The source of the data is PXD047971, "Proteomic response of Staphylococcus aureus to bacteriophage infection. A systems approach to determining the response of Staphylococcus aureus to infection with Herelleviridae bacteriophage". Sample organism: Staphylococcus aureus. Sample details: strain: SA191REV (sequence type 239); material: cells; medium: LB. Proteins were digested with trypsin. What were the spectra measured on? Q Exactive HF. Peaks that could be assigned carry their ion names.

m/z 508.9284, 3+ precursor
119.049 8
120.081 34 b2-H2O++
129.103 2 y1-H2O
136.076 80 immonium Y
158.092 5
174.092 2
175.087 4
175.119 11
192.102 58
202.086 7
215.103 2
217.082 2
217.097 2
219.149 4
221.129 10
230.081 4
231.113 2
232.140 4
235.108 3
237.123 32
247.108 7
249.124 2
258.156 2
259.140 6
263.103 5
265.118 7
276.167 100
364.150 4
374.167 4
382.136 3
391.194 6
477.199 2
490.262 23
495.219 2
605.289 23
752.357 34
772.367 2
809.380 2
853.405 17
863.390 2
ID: KQDEPYLNYNLK
Posterior probability: 60%
Likely also present: YTFDVDTR (2+), giving y1 175.119, b2 265.118, y2 276.167, y3 391.194, y4 490.262, y5 605.289, y6 752.357, y7 853.405